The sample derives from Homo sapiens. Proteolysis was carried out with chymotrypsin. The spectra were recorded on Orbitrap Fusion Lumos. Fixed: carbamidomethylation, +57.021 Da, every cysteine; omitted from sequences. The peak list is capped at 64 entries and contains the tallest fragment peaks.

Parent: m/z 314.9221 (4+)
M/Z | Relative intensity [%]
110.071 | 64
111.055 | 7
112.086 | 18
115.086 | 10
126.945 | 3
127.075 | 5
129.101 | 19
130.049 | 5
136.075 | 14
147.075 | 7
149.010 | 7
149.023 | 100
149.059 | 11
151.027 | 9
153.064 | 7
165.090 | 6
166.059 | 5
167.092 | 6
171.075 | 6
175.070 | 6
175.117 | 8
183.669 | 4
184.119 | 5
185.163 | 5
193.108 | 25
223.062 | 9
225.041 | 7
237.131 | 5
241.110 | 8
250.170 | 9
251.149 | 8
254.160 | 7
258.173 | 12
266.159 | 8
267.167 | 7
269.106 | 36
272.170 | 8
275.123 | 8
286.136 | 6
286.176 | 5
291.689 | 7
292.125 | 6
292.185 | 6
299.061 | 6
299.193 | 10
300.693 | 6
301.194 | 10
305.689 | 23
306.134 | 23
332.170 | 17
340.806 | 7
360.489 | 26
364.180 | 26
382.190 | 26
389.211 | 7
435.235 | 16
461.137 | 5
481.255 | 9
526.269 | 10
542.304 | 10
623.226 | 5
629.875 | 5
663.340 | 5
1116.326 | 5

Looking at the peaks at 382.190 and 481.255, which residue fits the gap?
Peak-to-peak difference 99.065; matches valine (V), residue mass 99.068.

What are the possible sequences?
1) HMIVIHHKGGQ | near certain

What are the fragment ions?
* 110.071 = imm(H)
* 269.106 = b(2)
* 382.190 = b(3)
* 364.180 = b(3)-H2O
* 332.170 = y(6)++
* 526.269 = y(5)
* 481.255 = b(4)
* 241.110 = a(2)
* 389.211 = y(4)
* 147.075 = y(1)
* 130.049 = y(1)-NH3

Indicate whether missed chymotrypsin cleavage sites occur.
Count: 0.

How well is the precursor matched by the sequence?
Error in ppm: -1.2 (calculated m/z 314.9225).

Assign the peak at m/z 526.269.
Peak m/z 526.269 -> y(5): the last 5 residues (HKGGQ), charge 1+.